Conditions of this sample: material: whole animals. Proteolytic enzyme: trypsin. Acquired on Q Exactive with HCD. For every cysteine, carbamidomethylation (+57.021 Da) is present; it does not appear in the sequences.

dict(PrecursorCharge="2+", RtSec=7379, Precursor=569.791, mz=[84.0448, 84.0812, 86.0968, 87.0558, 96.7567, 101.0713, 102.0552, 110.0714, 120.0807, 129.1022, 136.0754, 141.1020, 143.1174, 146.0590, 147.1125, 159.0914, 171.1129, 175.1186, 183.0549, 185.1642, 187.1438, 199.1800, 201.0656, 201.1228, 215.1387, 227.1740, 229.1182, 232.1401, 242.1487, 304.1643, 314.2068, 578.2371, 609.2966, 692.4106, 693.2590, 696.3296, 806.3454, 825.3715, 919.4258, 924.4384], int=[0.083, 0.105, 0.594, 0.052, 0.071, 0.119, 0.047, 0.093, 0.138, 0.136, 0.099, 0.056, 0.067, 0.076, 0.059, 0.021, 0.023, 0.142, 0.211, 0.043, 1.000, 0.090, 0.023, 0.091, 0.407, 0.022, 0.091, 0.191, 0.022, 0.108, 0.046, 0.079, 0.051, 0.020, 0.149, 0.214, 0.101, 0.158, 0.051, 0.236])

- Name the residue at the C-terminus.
  Arginine, i.e. R.

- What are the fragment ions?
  {"84.0448": "imm(E-H2O)", "86.0968": "imm(L/I)", "102.0552": "imm(E)", "136.0754": "imm(Y)", "175.1186": "y1", "187.1438": "a2", "201.1228": "int VE-CO", "215.1387": "b2", "229.1182": "int VE", "232.1401": "y2", "314.2068": "b3", "609.2966": "y5", "696.3296": "y6", "825.3715": "y7", "924.4384": "y8"}

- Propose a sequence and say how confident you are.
  1) TIVESYVDGR (prob. 0.99)

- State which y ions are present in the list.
  y1, y2, y5, y6, y7 and y8.

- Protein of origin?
  Presequence protease, mitochondrial (TRIADDRAFT_21141, B3RNZ1, Trichoplax adhaerens), residues 890 to 899.

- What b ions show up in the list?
  b2 and b3.

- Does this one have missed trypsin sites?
  It has none.